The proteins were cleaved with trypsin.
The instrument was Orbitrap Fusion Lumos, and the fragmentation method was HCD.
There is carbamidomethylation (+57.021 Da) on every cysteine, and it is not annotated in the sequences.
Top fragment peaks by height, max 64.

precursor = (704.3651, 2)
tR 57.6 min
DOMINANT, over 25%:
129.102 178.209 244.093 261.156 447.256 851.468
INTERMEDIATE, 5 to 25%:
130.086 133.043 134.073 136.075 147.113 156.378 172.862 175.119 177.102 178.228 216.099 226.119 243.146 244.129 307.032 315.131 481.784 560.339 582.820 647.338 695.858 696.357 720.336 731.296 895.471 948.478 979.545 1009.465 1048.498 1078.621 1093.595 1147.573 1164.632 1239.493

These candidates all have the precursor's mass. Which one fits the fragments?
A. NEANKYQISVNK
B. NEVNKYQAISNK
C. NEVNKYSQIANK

Option A. The number of matched b and y ions is 15 for A, 7 for B and 7 for C.

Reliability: 99%
Peak annotations:
- 129.102: y(1)-H2O
- 261.156: y(2)
- 447.256: y(4)
- 851.468: y(7)
- 244.093: b(2)
- 1164.632: y(10)
- 136.075: Imm-Y
- 315.131: b(3)
- 582.820: y(10)^2
- 1147.573: b(10)
- 147.113: y(1)
- 216.099: a(2)
- 1093.595: y(9)
- 696.357: parent-NH3^2 M+1
- 243.146: y(2)-H2O
- 695.858: parent-NH3^2
- 647.338: y(11)^2
- 720.336: b(6)
- 979.545: y(8)
- 560.339: y(5)
- 1048.498: b(9)
- 244.129: y(2)-NH3
- 130.086: y(1)-NH3